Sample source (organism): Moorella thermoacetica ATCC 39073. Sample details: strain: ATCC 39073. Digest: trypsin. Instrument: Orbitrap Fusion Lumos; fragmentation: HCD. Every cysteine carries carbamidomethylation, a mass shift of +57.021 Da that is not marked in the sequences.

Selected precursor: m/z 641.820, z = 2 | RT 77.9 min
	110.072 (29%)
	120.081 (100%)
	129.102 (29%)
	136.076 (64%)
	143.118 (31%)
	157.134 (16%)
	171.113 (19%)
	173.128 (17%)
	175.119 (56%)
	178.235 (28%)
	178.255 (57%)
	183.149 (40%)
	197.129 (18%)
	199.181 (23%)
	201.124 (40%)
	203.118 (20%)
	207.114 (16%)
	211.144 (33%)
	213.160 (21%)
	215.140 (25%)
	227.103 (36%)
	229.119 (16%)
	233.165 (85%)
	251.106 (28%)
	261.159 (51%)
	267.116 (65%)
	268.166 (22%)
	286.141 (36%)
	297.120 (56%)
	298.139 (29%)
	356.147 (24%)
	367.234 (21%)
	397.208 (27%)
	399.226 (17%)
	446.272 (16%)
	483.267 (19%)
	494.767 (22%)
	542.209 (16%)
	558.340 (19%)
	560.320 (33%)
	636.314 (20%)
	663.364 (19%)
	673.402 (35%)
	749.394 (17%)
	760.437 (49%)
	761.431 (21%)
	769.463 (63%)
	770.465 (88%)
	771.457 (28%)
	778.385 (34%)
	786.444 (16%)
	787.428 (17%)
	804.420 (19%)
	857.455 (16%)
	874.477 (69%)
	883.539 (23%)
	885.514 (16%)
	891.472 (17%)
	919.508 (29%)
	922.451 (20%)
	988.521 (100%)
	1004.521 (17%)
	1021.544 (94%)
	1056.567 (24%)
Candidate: M(ox)FPIDQVFNR, probability 98%
Backbone bonds with an ion: 5 of 9
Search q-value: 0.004
Order taken from the database: M1-F2, Q6-N9
Peak identities:
- y1, 175.12
- y5, 663.36
- y6, 778.39
- y7, 891.47
- y8, 988.52
- y8(2+), 494.77
- a2, 267.12
- F immonium, 120.08